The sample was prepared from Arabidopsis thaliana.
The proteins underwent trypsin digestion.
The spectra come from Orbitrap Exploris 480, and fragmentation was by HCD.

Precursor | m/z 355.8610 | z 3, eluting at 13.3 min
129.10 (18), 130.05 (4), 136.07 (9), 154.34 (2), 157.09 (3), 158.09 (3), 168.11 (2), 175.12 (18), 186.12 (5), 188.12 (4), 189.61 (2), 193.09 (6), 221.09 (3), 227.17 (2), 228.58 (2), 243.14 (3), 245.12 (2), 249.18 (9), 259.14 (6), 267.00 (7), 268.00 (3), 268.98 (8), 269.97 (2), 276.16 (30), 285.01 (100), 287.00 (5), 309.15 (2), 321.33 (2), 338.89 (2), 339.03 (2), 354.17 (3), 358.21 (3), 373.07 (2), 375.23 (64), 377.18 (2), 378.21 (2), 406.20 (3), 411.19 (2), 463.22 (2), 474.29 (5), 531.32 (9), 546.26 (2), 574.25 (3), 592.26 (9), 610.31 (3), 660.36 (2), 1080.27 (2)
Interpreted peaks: 175.12 [y1] | 276.16 [y2] | 375.23 [y3] | 188.12 [y3^2] | 474.29 [y4] | 531.32 [y5] | 660.36 [y6] | 186.12 [b2] | 243.14 [b3] | 406.20 [b4] | 592.26 [b6] | 158.09 [y1-NH3] | 259.14 [y2-NH3] | 358.21 [y3-NH3] | 168.11 [b2-H2O] | 574.25 [b6-H2O] | 378.21 [a4] | 129.10 [int. GV-CO] | 157.09 [int. GV] | 193.09 [int. GY-CO] | 221.09 [int. GY] | 136.07 [Imm-Y]
Putative peptide: GKGYEGVVTR
Chance of being right: 98%
Could also be: none in contention
Modifications: none
Molecular formula: C46H76N14O15
Theoretical neutral mass: 1064.5615 Da
Matched intensity: 55%